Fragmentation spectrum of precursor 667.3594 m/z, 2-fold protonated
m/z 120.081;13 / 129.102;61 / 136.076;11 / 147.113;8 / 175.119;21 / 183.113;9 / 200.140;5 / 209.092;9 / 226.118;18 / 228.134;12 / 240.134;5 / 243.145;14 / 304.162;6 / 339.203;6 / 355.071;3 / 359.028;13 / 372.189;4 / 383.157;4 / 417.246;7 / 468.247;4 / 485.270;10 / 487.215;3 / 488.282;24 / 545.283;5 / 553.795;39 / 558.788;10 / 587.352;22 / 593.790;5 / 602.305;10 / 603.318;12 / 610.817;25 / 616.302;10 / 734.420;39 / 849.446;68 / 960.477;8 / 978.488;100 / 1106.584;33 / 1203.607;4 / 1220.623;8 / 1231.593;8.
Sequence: INKEDFVALER 99%
PTMs: none
Chemical formula: C59H96N16O19
Theoretical neutral mass: 1332.7038 Da
Precursor error: +0.4 ppm
Matched intensity: 73%
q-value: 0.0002
Source protein: Ribonuclease H1 (RNASEH1, O60930)
Taxon: Homo sapiens
Measured neutral mass: 1332.704 Da
Specificity: one end was not made by the enzyme
Order not fixed by the main ion series: none
Interpreted peaks: 120.081 (Imm-F), 175.119 (y1), 200.140 (a2), 228.134 (b2), 243.145 (NK internal), 304.162 (y2), 339.203 (b3-NH3), 372.189 (NKE internal), 417.246 (y3), 468.247 (b4-NH3), 485.270 (b4), 487.215 (NKED internal), 488.282 (y4), 545.283 (y9-NH3(2+)), 553.795 (y9(2+)), 587.352 (y5), 602.305 (y10-NH3(2+)), 610.817 (y10(2+)), 734.420 (y6), 849.446 (y7), 960.477 (y8-H2O), 978.488 (y8), 1106.584 (y9), 1203.607 (y10-NH3), 1220.623 (y10)

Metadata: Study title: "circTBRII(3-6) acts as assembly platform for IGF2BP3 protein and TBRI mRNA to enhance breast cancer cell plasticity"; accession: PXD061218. The biological source of the sample is Homo sapiens. The sample: strain: MDA-MB-231; material: cell lysate; extract: RNA pull-down with biotinylated antisense probe, on-bead tryptic digest. The sample was digested using trypsin. Data were collected with HCD fragmentation on Orbitrap Exploris 480.